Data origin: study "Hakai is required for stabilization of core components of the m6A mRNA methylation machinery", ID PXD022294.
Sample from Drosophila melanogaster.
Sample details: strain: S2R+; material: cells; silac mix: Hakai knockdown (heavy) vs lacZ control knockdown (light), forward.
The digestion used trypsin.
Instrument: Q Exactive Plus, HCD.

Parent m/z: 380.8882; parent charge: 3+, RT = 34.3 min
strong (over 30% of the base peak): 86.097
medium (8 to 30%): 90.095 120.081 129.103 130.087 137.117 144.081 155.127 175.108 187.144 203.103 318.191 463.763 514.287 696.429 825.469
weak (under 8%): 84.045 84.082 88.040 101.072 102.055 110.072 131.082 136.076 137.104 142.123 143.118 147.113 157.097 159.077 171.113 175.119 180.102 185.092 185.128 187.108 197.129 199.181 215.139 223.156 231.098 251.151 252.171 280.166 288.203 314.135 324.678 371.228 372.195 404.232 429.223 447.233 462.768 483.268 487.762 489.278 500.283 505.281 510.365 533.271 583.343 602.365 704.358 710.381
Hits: {"ITTEIK(+8.01)EYK(+8.01)": "very strong"}
Elemental formula: C39[13C]12H85N7[15N]4O17
Theoretical neutral mass: 1139.6409 Da
Error: +1.6 ppm
Intensity explained: 60%
Taxon: Drosophila melanogaster
Observed mass: 1139.643 Da
Assigned peaks:
mz,ion
155.13,y1+
318.19,y2+
447.23,y3+
583.34,y4+
696.43,y5+
825.47,y6+
463.76,y7++
514.29,y8++
215.14,b2+
137.12,y1-H2O+
429.22,y3-H2O+
404.23,y6-H2O++
505.28,y8-H2O++
197.13,b2-H2O+
187.14,a2+
175.11,int. TT-CO
185.09,int. TT-H2O
203.10,int. TT
231.10,int. TE
84.05,Imm-E-H2O
86.10,Imm-L/I
102.06,Imm-E
136.08,Imm-Y